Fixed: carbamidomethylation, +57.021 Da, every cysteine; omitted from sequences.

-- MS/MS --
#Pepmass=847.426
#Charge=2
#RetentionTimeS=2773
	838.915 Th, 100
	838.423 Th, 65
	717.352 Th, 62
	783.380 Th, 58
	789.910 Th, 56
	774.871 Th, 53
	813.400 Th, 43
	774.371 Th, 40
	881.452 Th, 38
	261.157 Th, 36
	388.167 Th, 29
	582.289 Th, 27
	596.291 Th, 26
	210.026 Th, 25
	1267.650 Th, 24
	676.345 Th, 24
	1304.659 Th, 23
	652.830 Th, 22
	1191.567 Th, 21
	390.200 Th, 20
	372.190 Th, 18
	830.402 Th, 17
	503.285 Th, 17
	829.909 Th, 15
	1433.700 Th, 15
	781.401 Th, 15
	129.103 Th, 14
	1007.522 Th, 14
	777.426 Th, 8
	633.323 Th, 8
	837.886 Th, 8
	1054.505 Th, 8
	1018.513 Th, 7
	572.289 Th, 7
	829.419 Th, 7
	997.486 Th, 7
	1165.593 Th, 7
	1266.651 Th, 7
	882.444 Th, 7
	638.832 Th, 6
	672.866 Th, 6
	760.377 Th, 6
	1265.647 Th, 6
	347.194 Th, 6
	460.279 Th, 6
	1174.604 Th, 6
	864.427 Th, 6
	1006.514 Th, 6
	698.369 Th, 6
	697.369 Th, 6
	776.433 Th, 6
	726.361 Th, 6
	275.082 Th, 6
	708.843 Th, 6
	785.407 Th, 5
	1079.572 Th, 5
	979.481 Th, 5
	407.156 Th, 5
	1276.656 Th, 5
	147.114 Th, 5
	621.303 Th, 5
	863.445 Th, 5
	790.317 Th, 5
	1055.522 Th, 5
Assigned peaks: y1-H2O+ 129.103, y1+ 147.114, y2+ 261.157, y3-H2O+ 372.190, y3+ 390.200, b4+ 407.156, y4+ 503.285, b11++ 596.291, internal PSGHLE 621.303, b12++ 652.830, y12++ 672.866, b6+ 676.345, y6+ 697.369, b13-NH3++ 708.843, b13++ 717.352, b14++ 774.371, b14++ isotope 774.871, y14-NH3++ 781.401, a7+ 785.407, y14++ 789.910, b7+ 813.400, p-H2O++ 838.423, p-NH3++ 838.915, y8-H2O+ 863.445, y8-NH3+ 864.427, y8+ 881.452, b9-H2O+ 979.481, b9+ 997.486, y9+ 1018.513, b10+ 1054.505, y10+ 1174.604, b11+ 1191.567, a12+ 1276.656, b12+ 1304.659, b13+ 1433.700
Rank 1: DSFGIRHPSGHLENK, 99%
Modified residues: none
Formula: C73H112N24O23
Monoisotopic mass: 1692.8332 Da
Share of listed intensity explained: 70%
Bond coverage: 12 of 14
Taxon: Mus musculus
Observed mass: 1692.837 Da
Residues whose order the peaks leave open: S2-F3, P8-S9

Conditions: Sample from Mus musculus. Sample conditions: material: primary hepatocytes; genotype: liver-specific Cluh knockout. Enzyme: trypsin. Tandem mass spectra were obtained on Q Exactive by means of HCD fragmentation.